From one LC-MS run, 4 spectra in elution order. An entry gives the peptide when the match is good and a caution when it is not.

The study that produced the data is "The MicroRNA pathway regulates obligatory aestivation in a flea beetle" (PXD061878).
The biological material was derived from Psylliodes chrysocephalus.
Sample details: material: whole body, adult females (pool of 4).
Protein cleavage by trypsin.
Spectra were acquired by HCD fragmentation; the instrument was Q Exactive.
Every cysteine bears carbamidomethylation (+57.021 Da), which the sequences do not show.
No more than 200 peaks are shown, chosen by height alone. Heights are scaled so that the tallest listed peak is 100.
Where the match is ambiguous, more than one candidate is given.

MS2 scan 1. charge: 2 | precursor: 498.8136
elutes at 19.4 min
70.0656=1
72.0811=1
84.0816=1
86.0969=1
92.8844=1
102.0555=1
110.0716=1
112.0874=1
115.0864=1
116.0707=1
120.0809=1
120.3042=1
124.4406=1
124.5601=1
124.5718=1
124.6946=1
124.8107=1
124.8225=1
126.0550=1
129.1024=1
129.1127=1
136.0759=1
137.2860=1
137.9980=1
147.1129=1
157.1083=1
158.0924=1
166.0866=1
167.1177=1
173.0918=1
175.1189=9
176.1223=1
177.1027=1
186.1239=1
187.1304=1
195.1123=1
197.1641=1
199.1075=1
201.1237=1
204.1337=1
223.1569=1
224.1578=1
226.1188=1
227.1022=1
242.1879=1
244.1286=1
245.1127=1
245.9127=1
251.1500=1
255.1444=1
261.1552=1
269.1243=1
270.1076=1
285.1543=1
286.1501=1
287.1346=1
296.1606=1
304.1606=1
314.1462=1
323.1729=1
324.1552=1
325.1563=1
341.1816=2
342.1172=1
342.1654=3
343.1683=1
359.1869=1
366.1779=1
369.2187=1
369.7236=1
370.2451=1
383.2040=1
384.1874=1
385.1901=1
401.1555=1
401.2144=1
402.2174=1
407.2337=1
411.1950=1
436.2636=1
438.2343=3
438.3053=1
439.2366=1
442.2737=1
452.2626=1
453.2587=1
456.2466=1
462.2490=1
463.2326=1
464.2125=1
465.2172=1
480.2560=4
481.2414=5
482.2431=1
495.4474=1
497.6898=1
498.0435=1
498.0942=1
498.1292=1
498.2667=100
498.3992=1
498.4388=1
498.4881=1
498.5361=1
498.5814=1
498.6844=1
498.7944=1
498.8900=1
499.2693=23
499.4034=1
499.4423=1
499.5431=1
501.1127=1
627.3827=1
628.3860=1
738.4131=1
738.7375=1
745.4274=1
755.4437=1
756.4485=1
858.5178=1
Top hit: none found

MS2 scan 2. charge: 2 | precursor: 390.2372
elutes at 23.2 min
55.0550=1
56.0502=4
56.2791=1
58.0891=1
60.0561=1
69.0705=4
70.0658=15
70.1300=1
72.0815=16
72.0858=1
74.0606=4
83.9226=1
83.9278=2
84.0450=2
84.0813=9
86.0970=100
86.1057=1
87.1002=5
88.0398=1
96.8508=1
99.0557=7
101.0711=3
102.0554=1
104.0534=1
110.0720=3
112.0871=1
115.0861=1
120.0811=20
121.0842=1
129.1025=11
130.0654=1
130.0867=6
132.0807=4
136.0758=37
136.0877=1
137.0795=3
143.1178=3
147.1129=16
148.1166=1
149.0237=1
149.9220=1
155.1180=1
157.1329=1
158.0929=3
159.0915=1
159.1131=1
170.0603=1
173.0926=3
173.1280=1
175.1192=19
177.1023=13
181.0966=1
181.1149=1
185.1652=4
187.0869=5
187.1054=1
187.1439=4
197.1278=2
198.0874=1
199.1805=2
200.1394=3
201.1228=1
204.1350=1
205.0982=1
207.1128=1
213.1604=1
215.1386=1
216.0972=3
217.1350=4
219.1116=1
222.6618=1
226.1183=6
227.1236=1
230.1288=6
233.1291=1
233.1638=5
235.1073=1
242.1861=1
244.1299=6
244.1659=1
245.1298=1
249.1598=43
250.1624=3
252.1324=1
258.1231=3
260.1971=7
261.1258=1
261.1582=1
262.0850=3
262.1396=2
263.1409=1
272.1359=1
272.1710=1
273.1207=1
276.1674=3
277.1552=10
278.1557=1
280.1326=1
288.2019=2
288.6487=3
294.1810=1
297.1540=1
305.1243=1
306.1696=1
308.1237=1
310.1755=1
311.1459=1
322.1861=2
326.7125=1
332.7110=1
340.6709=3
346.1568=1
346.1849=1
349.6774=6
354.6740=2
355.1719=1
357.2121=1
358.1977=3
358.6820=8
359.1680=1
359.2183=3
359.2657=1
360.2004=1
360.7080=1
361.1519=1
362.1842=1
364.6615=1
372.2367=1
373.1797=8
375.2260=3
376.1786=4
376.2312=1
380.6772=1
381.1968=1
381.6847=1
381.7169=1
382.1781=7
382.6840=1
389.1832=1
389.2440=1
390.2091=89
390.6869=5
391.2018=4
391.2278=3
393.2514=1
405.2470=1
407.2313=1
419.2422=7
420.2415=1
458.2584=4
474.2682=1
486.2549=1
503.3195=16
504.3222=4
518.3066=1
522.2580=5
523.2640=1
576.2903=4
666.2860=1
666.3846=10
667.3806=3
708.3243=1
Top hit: IYGSVLK
Estimated confidence: 0.60
Peak identities: 86.10: L/I immonium, 249.16: a2, 136.08: Y immonium, 147.11: y1, 72.08: V immonium, 503.32: y5, 129.10: y1-H2O, 277.16: b2, 666.38: y6, 84.08: K-NH3 immonium, 260.20: y2, 226.12: int. GSV-H2O, 130.09: y1-NH3, 244.13: int. GSV, 87.10: L/I immonium isotope, 185.17: int. VL-CO, 504.32: y5 isotope, 137.08: Y immonium isotope, 250.16: a2 isotope, 359.27: y3, 215.14: y4-NH3 2+, 242.19: y2-H2O, 357.21: int. GSVL, 308.12: int. YGS, 213.16: int. VL, 227.12: int. GSV-H2O isotope, 148.12: y1 isotope, 278.16: b2 isotope

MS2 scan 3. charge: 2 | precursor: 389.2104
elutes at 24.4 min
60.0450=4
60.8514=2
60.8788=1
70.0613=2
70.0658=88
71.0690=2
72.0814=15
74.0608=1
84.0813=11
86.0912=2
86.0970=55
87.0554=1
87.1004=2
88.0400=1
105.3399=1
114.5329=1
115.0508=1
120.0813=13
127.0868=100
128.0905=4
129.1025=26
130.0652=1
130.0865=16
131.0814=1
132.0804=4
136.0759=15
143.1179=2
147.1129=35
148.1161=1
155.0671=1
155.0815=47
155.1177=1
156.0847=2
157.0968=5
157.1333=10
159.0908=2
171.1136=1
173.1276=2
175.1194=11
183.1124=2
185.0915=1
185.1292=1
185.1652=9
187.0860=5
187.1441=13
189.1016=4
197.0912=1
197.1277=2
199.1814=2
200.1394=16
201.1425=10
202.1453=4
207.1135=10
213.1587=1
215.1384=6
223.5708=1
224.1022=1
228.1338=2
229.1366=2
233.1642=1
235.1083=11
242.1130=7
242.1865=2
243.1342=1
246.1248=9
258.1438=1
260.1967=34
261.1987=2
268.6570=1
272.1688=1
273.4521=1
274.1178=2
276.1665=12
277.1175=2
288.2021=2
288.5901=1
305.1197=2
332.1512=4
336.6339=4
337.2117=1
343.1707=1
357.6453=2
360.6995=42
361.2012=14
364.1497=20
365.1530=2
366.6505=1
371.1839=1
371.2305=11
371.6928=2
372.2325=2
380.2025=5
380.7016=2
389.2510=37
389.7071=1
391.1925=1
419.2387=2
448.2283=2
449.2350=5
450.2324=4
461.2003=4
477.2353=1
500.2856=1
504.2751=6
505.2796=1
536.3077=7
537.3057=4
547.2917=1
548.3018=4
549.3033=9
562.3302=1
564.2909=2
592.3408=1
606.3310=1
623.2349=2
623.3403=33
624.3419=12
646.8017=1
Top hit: GPSFEIK
Estimated confidence: 0.55
Peak identities: 127.09: a2, 70.07: P immonium, 86.10: L/I immonium, 155.08: b2, 360.70: y6 2+, 147.11: y1, 260.20: y2, 623.34: y5, 129.10: y1-H2O, 364.15: int. SFE, 130.09: y1-NH3, 361.20: y6 2+ isotope, 120.08: F immonium, 624.34: y5 isotope, 84.08: K-NH3 immonium, 371.23: y3-H2O, 235.11: int. SF, 207.11: int. SF-CO, 536.31: y4, 242.11: b3, 215.14: int. EI-CO, 157.10: int. PS-CO, 380.20: p-H2O 2+, 60.05: S immonium, 461.20: int. PSFE, 128.09: a2 isotope, 365.15: int. SFE isotope, 277.12: int. FE, 71.07: P immonium isotope, 261.20: y2 isotope, 242.19: y2-H2O, 87.10: L/I immonium isotope, 156.08: b2 isotope, 372.23: y3-H2O isotope, 380.70: p-H2O 2+ isotope, 224.10: b3-H2O, 477.24: int. SFEI, 243.13: int. EI, 148.12: y1 isotope, 185.09: int. PS, 268.66: y4 2+

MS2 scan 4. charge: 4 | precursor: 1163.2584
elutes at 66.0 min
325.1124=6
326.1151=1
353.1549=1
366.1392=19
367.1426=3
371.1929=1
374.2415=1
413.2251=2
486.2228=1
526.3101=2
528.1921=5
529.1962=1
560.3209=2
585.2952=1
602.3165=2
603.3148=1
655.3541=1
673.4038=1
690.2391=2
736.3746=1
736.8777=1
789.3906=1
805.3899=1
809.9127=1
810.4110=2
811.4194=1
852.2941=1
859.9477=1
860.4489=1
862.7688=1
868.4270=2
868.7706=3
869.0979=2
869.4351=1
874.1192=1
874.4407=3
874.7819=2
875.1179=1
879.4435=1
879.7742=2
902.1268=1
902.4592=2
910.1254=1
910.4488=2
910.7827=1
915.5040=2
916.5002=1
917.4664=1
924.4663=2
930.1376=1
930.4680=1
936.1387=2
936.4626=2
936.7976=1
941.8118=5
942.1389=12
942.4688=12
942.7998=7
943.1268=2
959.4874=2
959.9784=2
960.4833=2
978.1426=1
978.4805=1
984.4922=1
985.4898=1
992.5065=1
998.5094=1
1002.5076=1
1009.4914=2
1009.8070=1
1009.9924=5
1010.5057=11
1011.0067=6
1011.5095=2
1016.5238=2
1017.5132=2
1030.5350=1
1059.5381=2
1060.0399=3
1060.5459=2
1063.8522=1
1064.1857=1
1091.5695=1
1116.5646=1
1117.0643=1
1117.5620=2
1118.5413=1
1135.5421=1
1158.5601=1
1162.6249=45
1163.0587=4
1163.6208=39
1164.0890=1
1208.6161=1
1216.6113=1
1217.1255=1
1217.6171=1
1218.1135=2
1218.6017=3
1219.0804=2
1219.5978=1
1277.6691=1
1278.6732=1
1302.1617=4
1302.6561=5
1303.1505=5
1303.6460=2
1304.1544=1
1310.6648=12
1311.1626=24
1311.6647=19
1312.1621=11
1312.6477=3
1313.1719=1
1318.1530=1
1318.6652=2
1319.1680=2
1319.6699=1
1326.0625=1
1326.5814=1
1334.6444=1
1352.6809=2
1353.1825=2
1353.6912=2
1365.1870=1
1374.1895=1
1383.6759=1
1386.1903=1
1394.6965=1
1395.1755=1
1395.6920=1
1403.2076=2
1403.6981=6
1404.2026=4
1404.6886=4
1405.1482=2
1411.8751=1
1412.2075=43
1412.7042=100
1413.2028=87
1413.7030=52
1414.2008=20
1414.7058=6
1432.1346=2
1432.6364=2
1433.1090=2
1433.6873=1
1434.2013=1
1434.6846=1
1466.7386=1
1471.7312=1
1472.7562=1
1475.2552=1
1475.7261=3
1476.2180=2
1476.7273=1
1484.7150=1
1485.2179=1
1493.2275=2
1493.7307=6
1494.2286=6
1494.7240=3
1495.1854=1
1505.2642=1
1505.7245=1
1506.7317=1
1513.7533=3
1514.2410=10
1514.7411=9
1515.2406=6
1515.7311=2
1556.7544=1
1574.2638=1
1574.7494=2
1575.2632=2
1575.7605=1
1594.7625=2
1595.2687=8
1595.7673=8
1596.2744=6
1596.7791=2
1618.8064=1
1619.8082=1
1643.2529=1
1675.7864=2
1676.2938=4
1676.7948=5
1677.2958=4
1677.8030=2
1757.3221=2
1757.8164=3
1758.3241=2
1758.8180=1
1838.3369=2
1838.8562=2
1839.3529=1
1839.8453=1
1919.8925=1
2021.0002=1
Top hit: none found